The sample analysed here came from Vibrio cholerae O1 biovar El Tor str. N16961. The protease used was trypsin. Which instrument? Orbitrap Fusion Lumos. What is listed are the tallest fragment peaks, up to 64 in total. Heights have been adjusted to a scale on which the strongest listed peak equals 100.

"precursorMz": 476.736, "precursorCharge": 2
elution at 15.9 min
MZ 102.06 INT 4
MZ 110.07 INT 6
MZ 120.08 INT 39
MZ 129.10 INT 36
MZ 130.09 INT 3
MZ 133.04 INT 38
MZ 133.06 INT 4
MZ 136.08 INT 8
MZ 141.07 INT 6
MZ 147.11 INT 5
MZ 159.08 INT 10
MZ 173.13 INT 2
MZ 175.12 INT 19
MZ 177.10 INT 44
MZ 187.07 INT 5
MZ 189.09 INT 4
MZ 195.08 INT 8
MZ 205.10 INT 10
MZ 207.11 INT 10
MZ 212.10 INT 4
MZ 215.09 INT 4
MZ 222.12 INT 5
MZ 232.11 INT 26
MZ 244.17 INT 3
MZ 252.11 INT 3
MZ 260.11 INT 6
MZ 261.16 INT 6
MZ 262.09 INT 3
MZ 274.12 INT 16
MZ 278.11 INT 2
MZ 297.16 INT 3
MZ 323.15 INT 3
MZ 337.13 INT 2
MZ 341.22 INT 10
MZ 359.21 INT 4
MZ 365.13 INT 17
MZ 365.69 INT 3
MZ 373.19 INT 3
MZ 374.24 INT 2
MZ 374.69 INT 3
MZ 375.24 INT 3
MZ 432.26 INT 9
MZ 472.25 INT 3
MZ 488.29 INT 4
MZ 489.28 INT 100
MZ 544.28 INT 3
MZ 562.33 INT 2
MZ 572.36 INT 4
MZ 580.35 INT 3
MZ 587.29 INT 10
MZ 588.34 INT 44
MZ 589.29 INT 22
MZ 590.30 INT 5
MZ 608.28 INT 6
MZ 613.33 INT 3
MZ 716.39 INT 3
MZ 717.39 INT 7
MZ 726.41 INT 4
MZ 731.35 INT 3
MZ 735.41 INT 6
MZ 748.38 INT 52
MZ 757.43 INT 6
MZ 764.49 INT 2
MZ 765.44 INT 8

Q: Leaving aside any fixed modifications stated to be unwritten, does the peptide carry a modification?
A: Yes, this peptide carries carbamidomethylation on C3.

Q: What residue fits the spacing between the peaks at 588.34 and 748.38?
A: The observed gap, 160.04, agrees with the residue mass of cysteine (C) with carbamidomethylation, 160.03.

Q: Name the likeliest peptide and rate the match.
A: GFC[Carbamidomethyl]VGGTVR
Certainty: high, 99%

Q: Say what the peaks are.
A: {"F immonium": 120.08, "C(cam) immonium": 133.04, "int. GT-H2O": 141.07, "int. GT": 159.08, "y(1)": 175.12, "a(2)": 177.10, "b(2)": 205.10, "int. C[Carbamidomethyl]V-CO": 232.11, "int. C[Carbamidomethyl]V": 260.11, "a(3)": 337.13, "b(3)": 365.13, "y(7)-H2O(2+)": 365.69, "y(7)(2+)": 374.69, "y(4)": 432.26, "y(5)-NH3": 472.25, "y(5)": 489.28, "y(6)": 588.34, "y(7)-NH3": 731.35, "y(7)": 748.38}

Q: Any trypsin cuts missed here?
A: Missed cleavages: none.

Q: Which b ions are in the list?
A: b2 and b3.

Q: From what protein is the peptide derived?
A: 2-oxoglutarate dehydrogenase E1 component (VC_2087, Q9KQB3), residues 380 to 388.